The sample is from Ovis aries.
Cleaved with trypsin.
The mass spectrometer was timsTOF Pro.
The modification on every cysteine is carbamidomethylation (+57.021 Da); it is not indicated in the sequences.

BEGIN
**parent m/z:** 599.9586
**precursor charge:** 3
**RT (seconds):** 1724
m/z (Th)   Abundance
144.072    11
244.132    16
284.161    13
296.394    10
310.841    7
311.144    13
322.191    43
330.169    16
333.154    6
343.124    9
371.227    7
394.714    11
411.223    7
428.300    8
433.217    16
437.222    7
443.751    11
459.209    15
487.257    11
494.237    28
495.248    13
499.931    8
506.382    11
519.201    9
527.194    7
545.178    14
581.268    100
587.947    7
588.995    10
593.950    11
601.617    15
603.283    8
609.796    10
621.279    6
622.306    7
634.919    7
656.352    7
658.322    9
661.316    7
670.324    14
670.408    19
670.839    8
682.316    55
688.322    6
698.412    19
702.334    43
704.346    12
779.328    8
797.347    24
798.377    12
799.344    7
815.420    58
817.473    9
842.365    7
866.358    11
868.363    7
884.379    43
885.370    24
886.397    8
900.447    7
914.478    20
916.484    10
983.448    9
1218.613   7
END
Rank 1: TDLEKDIVSDTSGDFR
Chance of being right: 99%
Other candidates: nothing close
Molecular formula: C75H120N20O31
Precursor error: +6.2 ppm
Share of listed intensity explained: 56%
Bond coverage: 11 of 15
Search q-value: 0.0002
Source protein: Annexin A2 (ANXA2, A2SW69)
Residues: 153-168
Residues the ladder does not order: T1-L3, K5-D6, F15-R16
Assigned peaks:
mz,ion
322.191,y2
437.222,y3
494.237,y4
581.268,y5
682.316,y6
797.347,y7
884.379,y8
983.448,y9
670.324,y12^2
330.169,b3
459.209,b4
702.334,b6
815.420,b7
914.478,b8
333.154,y6-NH3^2
779.328,y7-H2O
866.358,y8-H2O
661.316,y12-H2O^2
798.377,b7-NH3
593.950,precursor-H2O^3
244.132,int KD